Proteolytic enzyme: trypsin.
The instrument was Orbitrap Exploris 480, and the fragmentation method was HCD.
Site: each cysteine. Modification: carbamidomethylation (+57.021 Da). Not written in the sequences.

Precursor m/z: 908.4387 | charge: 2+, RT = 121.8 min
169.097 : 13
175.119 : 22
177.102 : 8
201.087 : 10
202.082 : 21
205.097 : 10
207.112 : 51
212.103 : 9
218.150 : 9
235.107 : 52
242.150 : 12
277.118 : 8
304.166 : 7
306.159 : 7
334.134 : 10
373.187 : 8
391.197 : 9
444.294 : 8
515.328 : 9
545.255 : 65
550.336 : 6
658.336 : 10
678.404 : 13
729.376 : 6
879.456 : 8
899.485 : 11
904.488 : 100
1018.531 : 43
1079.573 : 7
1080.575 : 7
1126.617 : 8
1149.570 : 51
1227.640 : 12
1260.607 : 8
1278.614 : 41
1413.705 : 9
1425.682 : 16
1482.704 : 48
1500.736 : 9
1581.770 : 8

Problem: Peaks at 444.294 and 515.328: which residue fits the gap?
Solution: The gap equals 71.034 and corresponds to alanine (A), which has a residue mass of 71.037.

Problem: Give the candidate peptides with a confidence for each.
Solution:
1. SFVGFEMNPEYAGLVR - 99%

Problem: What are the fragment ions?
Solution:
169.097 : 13 ?
175.119 : 22 y1
177.102 : 8 internal-GF-28
201.087 : 10 ?
202.082 : 21 ?
205.097 : 10 internal-GF
207.112 : 51 a2
212.103 : 9 internal-NP
218.150 : 9 ?
235.107 : 52 b2
242.150 : 12 internal-AGL
277.118 : 8 internal-FE
304.166 : 7 internal-FVG
306.159 : 7 ?
334.134 : 10 ?
373.187 : 8 b4-18
391.197 : 9 b4
444.294 : 8 y4
515.328 : 9 y5
545.255 : 65 ?
550.336 : 6 ?
658.336 : 10 ?
678.404 : 13 ?
729.376 : 6 ?
879.456 : 8 ?
899.485 : 11 ?
904.488 : 100 y8
1018.531 : 43 y9
1079.573 : 7 ?
1080.575 : 7 ?
1126.617 : 8 ?
1149.570 : 51 y10
1227.640 : 12 ?
1260.607 : 8 y11-18
1278.614 : 41 y11
1413.705 : 9 ?
1425.682 : 16 y12
1482.704 : 48 y13
1500.736 : 9 ?
1581.770 : 8 y14